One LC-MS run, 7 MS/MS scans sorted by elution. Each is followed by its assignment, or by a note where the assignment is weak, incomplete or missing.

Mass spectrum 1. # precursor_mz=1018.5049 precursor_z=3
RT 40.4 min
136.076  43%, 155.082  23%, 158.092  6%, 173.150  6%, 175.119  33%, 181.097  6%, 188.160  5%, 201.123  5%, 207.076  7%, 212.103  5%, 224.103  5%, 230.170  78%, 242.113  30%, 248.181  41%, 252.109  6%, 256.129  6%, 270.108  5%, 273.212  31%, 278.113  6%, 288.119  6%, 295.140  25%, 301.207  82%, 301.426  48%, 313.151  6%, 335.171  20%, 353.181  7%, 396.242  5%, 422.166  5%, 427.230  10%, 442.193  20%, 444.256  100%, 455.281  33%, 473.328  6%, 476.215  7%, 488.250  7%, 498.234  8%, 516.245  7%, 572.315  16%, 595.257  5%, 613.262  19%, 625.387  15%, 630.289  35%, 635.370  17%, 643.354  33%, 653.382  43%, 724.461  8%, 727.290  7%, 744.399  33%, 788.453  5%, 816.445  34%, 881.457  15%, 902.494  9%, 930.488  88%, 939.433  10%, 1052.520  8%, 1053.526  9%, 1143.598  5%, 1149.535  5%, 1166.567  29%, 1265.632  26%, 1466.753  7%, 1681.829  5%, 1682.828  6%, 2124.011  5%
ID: [TMT6plex]-APGPTYNPGSAESESLVNGNHTAQPATR picked at isotope +1 [0.99]
Chemical formula: C126[13C]4H203N38[15N]O46; Calculated mass: 3051.4849 Da; Bond coverage: 15 of 27; Precursor neutral mass: 3052.493 Da (M+1 peak); Order taken from the database: P2-G3, P4-T5, P8-E12, S13-L16, G19-N20, P25-T27
Assignments:
136.076  43% "imm Y", 155.082  23% "internal-PG", 158.092  6% "y1-NH3+", 173.150  6% "?", 175.119  33% "y1+", 181.097  6% "?", 188.160  5% "?", 201.123  5% "internal-SL", 207.076  7% "?", 212.103  5% "internal-NP", 224.103  5% "internal-PGS-H2O", 230.170  78% "whole tag", 242.113  30% "internal-PGS", 248.181  41% "?", 252.109  6% "internal-NH", 256.129  6% "internal-GPT", 270.108  5% "internal-SAE-H2O", 273.212  31% "a1+", 278.113  6% "internal-YN", 288.119  6% "internal-SAE", 295.140  25% "?", 301.207  82% "b1+", 301.426  48% "?", 313.151  6% "internal-PGSA", 335.171  20% "?", 353.181  7% "internal-PGPT", 396.242  5% "?", 422.166  5% "?", 427.230  10% "y4-NH3+", 442.193  20% "internal-PGSAE", 444.256  100% "y4+", 455.281  33% "b3+", 473.328  6% "?", 476.215  7% "internal-PTYN", 488.250  7% "?", 498.234  8% "?", 516.245  7% "internal-PGPTY", 572.315  16% "y5+", 595.257  5% "?", 613.262  19% "?", 625.387  15% "a5+", 630.289  35% "internal-PGPTYN", 635.370  17% "b5-H2O+", 643.354  33% "y6+", 653.382  43% "b5+", 724.461  8% "?", 727.290  7% "?", 744.399  33% "y7+", 788.453  5% "a6+", 816.445  34% "b6+", 881.457  15% "y8+", 902.494  9% "a7+", 930.488  88% "b7+", 939.433  10% "?", 1052.520  8% "y10+", 1053.526  9% "y10+ isotope", 1143.598  5% "?", 1149.535  5% "y11-NH3+", 1166.567  29% "y11+", 1265.632  26% "y12+", 1466.753  7% "?", 1681.829  5% "y16+", 1682.828  6% "y16+ isotope", 2124.011  5% "?"

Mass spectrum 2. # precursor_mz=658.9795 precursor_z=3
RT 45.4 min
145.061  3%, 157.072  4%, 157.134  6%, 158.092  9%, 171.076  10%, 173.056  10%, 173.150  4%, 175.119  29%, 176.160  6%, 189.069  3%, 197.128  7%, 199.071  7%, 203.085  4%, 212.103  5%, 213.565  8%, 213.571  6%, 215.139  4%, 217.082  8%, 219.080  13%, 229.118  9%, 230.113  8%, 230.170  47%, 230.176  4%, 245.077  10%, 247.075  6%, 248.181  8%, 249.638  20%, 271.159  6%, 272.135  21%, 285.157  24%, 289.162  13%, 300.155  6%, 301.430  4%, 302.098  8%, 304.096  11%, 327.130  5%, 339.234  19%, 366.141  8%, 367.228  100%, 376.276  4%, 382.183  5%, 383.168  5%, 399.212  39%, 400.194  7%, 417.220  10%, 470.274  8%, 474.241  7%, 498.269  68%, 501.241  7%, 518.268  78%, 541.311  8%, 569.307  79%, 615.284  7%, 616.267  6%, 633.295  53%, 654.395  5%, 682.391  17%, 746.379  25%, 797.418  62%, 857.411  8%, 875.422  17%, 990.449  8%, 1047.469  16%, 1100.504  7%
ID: [TMT6plex]-HMALDMGN[Deamidated]EIDTQNR [0.99]
Chemical formula: C77[13C]4H132N23[15N]O29S2; Calculated mass: 1973.9138 Da; Bond coverage: 14 of 14; Precursor neutral mass: 1973.917 Da; Order taken from the database: none
Assignments:
145.061  3% "internal-GN[Deamidated]-CO", 157.072  4% "?", 157.134  6% "?", 158.092  9% "y1-NH3+", 171.076  10% "?", 173.056  10% "internal-GN[Deamidated]", 173.150  4% "?", 175.119  29% "y1+", 176.160  6% "?", 189.069  3% "internal-MG", 197.128  7% "?", 199.071  7% "internal-DT-H2O", 203.085  4% "internal-MA", 212.103  5% "internal-TQ-H2O", 213.565  8% "?", 213.571  6% "?", 215.139  4% "?", 217.082  8% "internal-DT", 219.080  13% "internal-DM-CO", 229.118  9% "internal-LD", 230.113  8% "internal-TQ", 230.170  47% "whole tag", 230.176  4% "?", 245.077  10% "internal-N[Deamidated]E", 247.075  6% "internal-DM", 248.181  8% "?", 249.638  20% "b2++", 271.159  6% "?", 272.135  21% "y2-NH3+", 285.157  24% "b3++", 289.162  13% "y2+", 300.155  6% "internal-ALD", 301.430  4% "?", 302.098  8% "internal-GN[Deamidated]E", 304.096  11% "internal-DMG", 327.130  5% "?", 339.234  19% "a1+", 366.141  8% "?", 367.228  100% "b1+", 376.276  4% "?", 382.183  5% "?", 383.168  5% "?", 399.212  39% "b5++", 400.194  7% "y3-NH3+", 417.220  10% "y3+", 470.274  8% "a2+", 474.241  7% "?", 498.269  68% "b2+", 501.241  7% "y4-NH3+", 518.268  78% "y4+", 541.311  8% "a3+", 569.307  79% "b3+", 615.284  7% "b9++", 616.267  6% "y5-NH3+", 633.295  53% "y5+", 654.395  5% "a4+", 682.391  17% "b4+", 746.379  25% "y6+", 797.418  62% "b5+", 857.411  8% "y7-H2O+", 875.422  17% "y7+", 990.449  8% "y8+", 1047.469  16% "y9+", 1100.504  7% "b8+"

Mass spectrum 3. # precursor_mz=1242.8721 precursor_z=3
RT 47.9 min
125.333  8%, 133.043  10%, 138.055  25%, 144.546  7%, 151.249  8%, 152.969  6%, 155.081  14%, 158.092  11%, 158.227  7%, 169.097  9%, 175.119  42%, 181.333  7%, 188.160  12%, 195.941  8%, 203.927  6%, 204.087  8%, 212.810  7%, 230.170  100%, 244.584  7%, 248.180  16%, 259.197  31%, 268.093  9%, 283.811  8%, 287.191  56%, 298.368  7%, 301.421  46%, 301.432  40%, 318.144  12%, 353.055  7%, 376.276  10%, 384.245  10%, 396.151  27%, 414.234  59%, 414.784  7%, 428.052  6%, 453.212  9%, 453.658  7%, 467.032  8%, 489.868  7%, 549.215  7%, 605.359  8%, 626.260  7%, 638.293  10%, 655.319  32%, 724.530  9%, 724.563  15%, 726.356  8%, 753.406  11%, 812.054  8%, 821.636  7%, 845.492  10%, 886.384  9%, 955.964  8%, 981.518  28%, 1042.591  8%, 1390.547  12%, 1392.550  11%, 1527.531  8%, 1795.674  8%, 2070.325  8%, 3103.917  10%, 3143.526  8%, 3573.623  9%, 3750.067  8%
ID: [TMT6plex]-GPPASNVELC[Carbamidomethyl]M[Oxidation]C[Carbamidomethyl]PANYRGDSC[Carbamidomethyl]QEC[Carbamidomethyl]APGYYR picked at isotope +2 [0.65] / [TMT6plex]-GPPASNVELC[Carbamidomethyl]MC[Carbamidomethyl]P[Oxidation]ANYRGDSC[Carbamidomethyl]QEC[Carbamidomethyl]APGYYR picked at isotope +2 [0.20]
Positional isomers that this scan does not fully resolve.
Precursor neutral mass: 3725.594 Da (M+2 peak)
Assignments (best match):
125.333  8% "?", 133.043  10% "imm C(cam)", 138.055  25% "?", 144.546  7% "?", 151.249  8% "?", 152.969  6% "?", 155.081  14% "?", 158.092  11% "y1-NH3+", 158.227  7% "?", 169.097  9% "?", 175.119  42% "y1+", 181.333  7% "?", 188.160  12% "?", 195.941  8% "?", 203.927  6% "?", 204.087  8% "?", 212.810  7% "?", 230.170  100% "whole tag", 244.584  7% "?", 248.180  16% "?", 259.197  31% "a1+", 268.093  9% "?", 283.811  8% "?", 287.191  56% "b1+", 298.368  7% "?", 301.421  46% "?", 301.432  40% "?", 318.144  12% "internal-PGY", 353.055  7% "?", 376.276  10% "?", 384.245  10% "b2+", 396.151  27% "?", 414.234  59% "?", 414.784  7% "?", 428.052  6% "?", 453.212  9% "?", 453.658  7% "?", 467.032  8% "?", 489.868  7% "?", 549.215  7% "?", 605.359  8% "?", 626.260  7% "?", 638.293  10% "y5-NH3+", 655.319  32% "y5+", 724.530  9% "?", 724.563  15% "?", 726.356  8% "y6+", 753.406  11% "b6+", 812.054  8% "?", 821.636  7% "?", 845.492  10% "?", 886.384  9% "y7+", 955.964  8% "?", 981.518  28% "b8+", 1042.591  8% "?", 1390.547  12% "y11+", 1392.550  11% "?", 1527.531  8% "?", 1795.674  8% "?", 2070.325  8% "?", 3103.917  10% "?", 3143.526  8% "?", 3573.623  9% "?", 3750.067  8% "?"

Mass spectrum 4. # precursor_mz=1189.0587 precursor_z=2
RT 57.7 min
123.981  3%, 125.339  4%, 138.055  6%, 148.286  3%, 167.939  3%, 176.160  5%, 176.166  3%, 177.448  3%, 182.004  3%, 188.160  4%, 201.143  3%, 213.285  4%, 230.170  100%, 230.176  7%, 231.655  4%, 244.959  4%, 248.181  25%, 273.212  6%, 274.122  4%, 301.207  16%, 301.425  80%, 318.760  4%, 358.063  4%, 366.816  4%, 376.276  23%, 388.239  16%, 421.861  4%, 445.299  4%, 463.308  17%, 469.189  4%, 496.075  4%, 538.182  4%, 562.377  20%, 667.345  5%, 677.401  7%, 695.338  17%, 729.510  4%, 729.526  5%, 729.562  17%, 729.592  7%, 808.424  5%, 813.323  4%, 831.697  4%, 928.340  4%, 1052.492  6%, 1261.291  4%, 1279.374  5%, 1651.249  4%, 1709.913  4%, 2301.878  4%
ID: [TMT6plex]-ASFC[Carbamidomethyl]LEDTEC[Carbamidomethyl]QEDVSK[TMT6plex] picked at isotope +1 [0.95]
Chemical formula: C93[13C]8H160N22[15N]2O37S2; Calculated mass: 2375.1027 Da; Bond coverage: 9 of 15; Precursor neutral mass: 2376.103 Da (M+1 peak); Order taken from the database: F3-C4, E6-D7, T8-E12
Assignments:
123.981  3% "?", 125.339  4% "?", 138.055  6% "?", 148.286  3% "?", 167.939  3% "?", 176.160  5% "?", 176.166  3% "?", 177.448  3% "?", 182.004  3% "?", 188.160  4% "?", 201.143  3% "?", 213.285  4% "?", 230.170  100% "whole tag", 230.176  7% "?", 231.655  4% "?", 244.959  4% "?", 248.181  25% "?", 273.212  6% "a1+", 274.122  4% "?", 301.207  16% "b1+", 301.425  80% "?", 318.760  4% "?", 358.063  4% "?", 366.816  4% "?", 376.276  23% "y1+", 388.239  16% "b2+", 421.861  4% "?", 445.299  4% "y2-H2O+", 463.308  17% "y2+", 469.189  4% "?", 496.075  4% "?", 538.182  4% "?", 562.377  20% "y3+", 667.345  5% "a4+", 677.401  7% "y4+", 695.338  17% "b4+", 729.510  4% "?", 729.526  5% "?", 729.562  17% "?", 729.592  7% "?", 808.424  5% "b5+", 813.323  4% "?", 831.697  4% "?", 928.340  4% "?", 1052.492  6% "b7+", 1261.291  4% "?", 1279.374  5% "?", 1651.249  4% "?", 1709.913  4% "?", 2301.878  4% "?"

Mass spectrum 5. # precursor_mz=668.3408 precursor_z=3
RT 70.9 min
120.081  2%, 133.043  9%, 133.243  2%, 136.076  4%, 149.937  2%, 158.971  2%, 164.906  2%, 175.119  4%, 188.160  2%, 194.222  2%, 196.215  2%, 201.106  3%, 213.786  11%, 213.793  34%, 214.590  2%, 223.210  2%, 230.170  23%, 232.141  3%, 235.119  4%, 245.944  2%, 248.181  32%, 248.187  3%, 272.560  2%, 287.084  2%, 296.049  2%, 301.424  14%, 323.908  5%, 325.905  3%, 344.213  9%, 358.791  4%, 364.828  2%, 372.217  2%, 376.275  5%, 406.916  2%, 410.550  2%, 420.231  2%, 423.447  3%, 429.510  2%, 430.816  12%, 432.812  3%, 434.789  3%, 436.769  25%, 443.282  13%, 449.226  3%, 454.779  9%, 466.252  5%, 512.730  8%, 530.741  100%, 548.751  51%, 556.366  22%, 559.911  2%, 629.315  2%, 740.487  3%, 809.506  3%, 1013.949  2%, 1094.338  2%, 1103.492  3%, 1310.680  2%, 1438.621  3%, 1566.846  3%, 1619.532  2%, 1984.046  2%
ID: [TMT6plex]-NVLLAC[Carbamidomethyl]PMNMYPHGR picked at isotope +1 [0.85] / something unlisted [0.15]
Chemical formula: C84[13C]4H141N24[15N]O22S3; Calculated mass: 2000.9950 Da; Bond coverage: 8 of 14; Precursor neutral mass: 2002.001 Da (M+1 peak); Order taken from the database: L4-A5, C6-M10, P12-H13
Assignments:
120.081  2% "?", 133.043  9% "imm C(cam)", 133.243  2% "?", 136.076  4% "imm Y", 149.937  2% "?", 158.971  2% "?", 164.906  2% "?", 175.119  4% "y1+", 188.160  2% "?", 194.222  2% "?", 196.215  2% "?", 201.106  3% "?", 213.786  11% "?", 213.793  34% "?", 214.590  2% "?", 223.210  2% "?", 230.170  23% "whole tag", 232.141  3% "y2+", 235.119  4% "?", 245.944  2% "?", 248.181  32% "?", 248.187  3% "?", 272.560  2% "?", 287.084  2% "?", 296.049  2% "?", 301.424  14% "?", 323.908  5% "?", 325.905  3% "?", 344.213  9% "b1+", 358.791  4% "?", 364.828  2% "?", 372.217  2% "?", 376.275  5% "?", 406.916  2% "?", 410.550  2% "?", 420.231  2% "?", 423.447  3% "?", 429.510  2% "?", 430.816  12% "?", 432.812  3% "?", 434.789  3% "?", 436.769  25% "?", 443.282  13% "b2+", 449.226  3% "y4-NH3+", 454.779  9% "?", 466.252  5% "y4+", 512.730  8% "?", 530.741  100% "?", 548.751  51% "?", 556.366  22% "b3+", 559.911  2% "?", 629.315  2% "y5+", 740.487  3% "b5+", 809.506  3% "?", 1013.949  2% "?", 1094.338  2% "?", 1103.492  3% "?", 1310.680  2% "?", 1438.621  3% "?", 1566.846  3% "?", 1619.532  2% "?", 1984.046  2% "?"

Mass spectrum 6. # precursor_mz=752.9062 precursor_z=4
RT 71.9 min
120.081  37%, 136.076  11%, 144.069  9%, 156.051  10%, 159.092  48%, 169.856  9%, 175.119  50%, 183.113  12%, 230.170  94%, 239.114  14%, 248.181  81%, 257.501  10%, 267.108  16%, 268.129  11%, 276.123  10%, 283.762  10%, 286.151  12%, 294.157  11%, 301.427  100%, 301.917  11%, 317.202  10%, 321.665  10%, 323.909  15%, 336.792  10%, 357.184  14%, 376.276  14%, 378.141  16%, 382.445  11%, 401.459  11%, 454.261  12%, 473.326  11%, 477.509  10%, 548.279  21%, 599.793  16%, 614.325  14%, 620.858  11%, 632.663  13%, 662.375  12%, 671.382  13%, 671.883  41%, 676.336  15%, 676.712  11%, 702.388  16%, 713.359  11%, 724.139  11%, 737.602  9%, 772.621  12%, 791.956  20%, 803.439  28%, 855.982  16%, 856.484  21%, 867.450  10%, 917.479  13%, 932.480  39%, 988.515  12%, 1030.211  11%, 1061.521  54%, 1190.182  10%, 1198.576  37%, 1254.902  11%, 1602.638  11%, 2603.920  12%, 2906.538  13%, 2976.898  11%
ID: [TMT6plex]-AEVALREEITIQQVHEETANTIQR picked at isotope +1 [0.90]
Chemical formula: C125[13C]4H216N37[15N]O44; Calculated mass: 3006.5937 Da; Bond coverage: 10 of 23; Precursor neutral mass: 3007.596 Da (M+1 peak); Order taken from the database: A1-I9, I11-Q12, A19-Q23
Assignments:
120.081  37% "?", 136.076  11% "?", 144.069  9% "?", 156.051  10% "?", 159.092  48% "?", 169.856  9% "?", 175.119  50% "y1+", 183.113  12% "?", 230.170  94% "whole tag", 239.114  14% "?", 248.181  81% "?", 257.501  10% "?", 267.108  16% "?", 268.129  11% "?", 276.123  10% "?", 283.762  10% "?", 286.151  12% "y2-NH3+", 294.157  11% "?", 301.427  100% "?", 301.917  11% "?", 317.202  10% "?", 321.665  10% "?", 323.909  15% "?", 336.792  10% "?", 357.184  14% "?", 376.276  14% "?", 378.141  16% "?", 382.445  11% "?", 401.459  11% "?", 454.261  12% "?", 473.326  11% "?", 477.509  10% "?", 548.279  21% "?", 599.793  16% "y10++", 614.325  14% "y5-NH3+", 620.858  11% "b9++", 632.663  13% "?", 662.375  12% "b10-H2O++", 671.382  13% "b10++", 671.883  41% "b10++ isotope", 676.336  15% "?", 676.712  11% "?", 702.388  16% "y6+", 713.359  11% "y12++", 724.139  11% "?", 737.602  9% "?", 772.621  12% "?", 791.956  20% "b12++", 803.439  28% "y7+", 855.982  16% "b13++", 856.484  21% "b13++ isotope", 867.450  10% "?", 917.479  13% "?", 932.480  39% "y8+", 988.515  12% "?", 1030.211  11% "?", 1061.521  54% "y9+", 1190.182  10% "?", 1198.576  37% "y10+", 1254.902  11% "?", 1602.638  11% "?", 2603.920  12% "?", 2906.538  13% "?", 2976.898  11% "?"

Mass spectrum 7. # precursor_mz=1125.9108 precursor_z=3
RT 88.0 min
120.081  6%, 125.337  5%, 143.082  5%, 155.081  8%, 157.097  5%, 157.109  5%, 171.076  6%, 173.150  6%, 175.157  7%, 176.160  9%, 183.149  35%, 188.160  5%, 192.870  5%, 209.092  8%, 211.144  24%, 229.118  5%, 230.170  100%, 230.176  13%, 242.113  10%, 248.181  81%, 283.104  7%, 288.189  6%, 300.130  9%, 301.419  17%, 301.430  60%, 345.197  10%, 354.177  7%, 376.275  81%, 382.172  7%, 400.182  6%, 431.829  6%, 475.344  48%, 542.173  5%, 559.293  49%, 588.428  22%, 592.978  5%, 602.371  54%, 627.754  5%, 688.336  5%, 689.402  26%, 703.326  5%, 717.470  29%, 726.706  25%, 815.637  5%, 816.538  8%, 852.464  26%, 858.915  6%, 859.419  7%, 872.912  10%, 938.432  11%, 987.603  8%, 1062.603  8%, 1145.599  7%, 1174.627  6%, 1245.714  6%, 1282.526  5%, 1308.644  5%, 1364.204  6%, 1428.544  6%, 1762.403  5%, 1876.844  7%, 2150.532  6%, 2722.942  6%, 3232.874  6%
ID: [TMT6plex]-DVDERN[Deamidated]EC[Carbamidomethyl]GQTPLMIAAEQGNVEIVK[TMT6plex] picked at isotope +1 [0.65] / [TMT6plex]-DVDERNEC[Carbamidomethyl]GQ[Deamidated]TPLMIAAEQGNVEIVK[TMT6plex] picked at isotope +1 [0.15] / [TMT6plex]-DVDERNEC[Carbamidomethyl]GQTPLMIAAEQGNVEIVK[TMT6plex] picked at isotope +2 [0.10]
A deamidated peptide is hard to tell from a heavier isotope of the unmodified one.
Precursor neutral mass: 3374.711 Da (M+1 peak)
Assignments (best match):
120.081  6% "?", 125.337  5% "?", 143.082  5% "?", 155.081  8% "?", 157.097  5% "?", 157.109  5% "?", 171.076  6% "?", 173.150  6% "?", 175.157  7% "?", 176.160  9% "?", 183.149  35% "?", 188.160  5% "?", 192.870  5% "?", 209.092  8% "?", 211.144  24% "?", 229.118  5% "?", 230.170  100% "whole tag", 230.176  13% "?", 242.113  10% "?", 248.181  81% "?", 283.104  7% "?", 288.189  6% "?", 300.130  9% "internal-QGN", 301.419  17% "?", 301.430  60% "?", 345.197  10% "b1+", 354.177  7% "?", 376.275  81% "y1+", 382.172  7% "?", 400.182  6% "internal-AAEQ", 431.829  6% "?", 475.344  48% "y2+", 542.173  5% "?", 559.293  49% "b3+", 588.428  22% "y3+", 592.978  5% "?", 602.371  54% "?", 627.754  5% "?", 688.336  5% "b4+", 689.402  26% "?", 703.326  5% "?", 717.470  29% "y4+", 726.706  25% "?", 815.637  5% "?", 816.538  8% "y5+", 852.464  26% "?", 858.915  6% "?", 859.419  7% "?", 872.912  10% "b13++", 938.432  11% "b14++", 987.603  8% "y7+", 1062.603  8% "?", 1145.599  7% "?", 1174.627  6% "?", 1245.714  6% "?", 1282.526  5% "?", 1308.644  5% "?", 1364.204  6% "?", 1428.544  6% "?", 1762.403  5% "?", 1876.844  7% "?", 2150.532  6% "?", 2722.942  6% "?", 3232.874  6% "?"

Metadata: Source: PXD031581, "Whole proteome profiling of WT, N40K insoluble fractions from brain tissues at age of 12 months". The sample material stems from Mus musculus. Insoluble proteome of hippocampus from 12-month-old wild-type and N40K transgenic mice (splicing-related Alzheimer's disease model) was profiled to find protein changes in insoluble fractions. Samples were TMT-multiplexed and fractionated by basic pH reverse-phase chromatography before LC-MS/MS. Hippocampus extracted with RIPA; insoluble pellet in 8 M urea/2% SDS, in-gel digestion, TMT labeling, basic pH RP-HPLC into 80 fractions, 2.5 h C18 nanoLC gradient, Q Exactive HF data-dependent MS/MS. Conditions of this sample: run type: fraction series; material: hippocampus; time: 12 months of age; extract: RIPA-insoluble fraction (8 M urea, 2% SDS); tmt mix: wild type and N40K transgenic; fraction: 30. Protease for the digest: trypsin. For these measurements the instrument was Q Exactive HF and fragmentation was done by HCD.